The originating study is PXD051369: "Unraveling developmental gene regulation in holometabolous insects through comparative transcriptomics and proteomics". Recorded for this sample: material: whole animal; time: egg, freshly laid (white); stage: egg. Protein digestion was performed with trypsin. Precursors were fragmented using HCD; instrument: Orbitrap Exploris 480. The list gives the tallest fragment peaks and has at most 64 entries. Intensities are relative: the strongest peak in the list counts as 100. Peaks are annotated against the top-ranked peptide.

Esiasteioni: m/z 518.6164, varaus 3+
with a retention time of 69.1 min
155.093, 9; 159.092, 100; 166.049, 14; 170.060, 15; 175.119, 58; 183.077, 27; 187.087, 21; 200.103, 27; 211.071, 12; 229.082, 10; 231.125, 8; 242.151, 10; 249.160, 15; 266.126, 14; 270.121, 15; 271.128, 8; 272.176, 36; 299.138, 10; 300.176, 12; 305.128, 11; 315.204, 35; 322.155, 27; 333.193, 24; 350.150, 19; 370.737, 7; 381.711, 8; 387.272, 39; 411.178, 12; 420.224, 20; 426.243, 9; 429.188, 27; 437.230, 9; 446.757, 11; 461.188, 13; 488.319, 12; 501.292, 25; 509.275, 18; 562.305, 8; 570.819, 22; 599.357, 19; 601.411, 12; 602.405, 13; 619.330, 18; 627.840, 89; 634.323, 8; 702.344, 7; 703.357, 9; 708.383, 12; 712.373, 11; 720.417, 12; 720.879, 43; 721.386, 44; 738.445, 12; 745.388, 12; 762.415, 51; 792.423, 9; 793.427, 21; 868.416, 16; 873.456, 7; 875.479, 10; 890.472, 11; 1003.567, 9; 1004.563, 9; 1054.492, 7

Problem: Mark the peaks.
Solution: y1 +R (175.119), y3 +LV (387.272), y5 +PD (599.357), y7++ +HR (446.757), y9++ +TF (570.819), y10++ +N (627.840), y11++ +W (720.879), y7-NH3 (875.479), y9-NH3++ (562.305), y10-NH3++ (619.330), y11-NH3++ (712.373), a2 (272.176), imm. W (159.092), y11++ isotope (721.386)

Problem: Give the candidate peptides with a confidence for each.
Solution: LWNTFHRPDLVR
Conf.: very high

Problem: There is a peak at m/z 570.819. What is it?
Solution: The ion at m/z 570.819 is y9++, corresponding to the last 9 residues (TFHRPDLVR), charge 2+.

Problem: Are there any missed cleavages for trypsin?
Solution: The peptide contains none.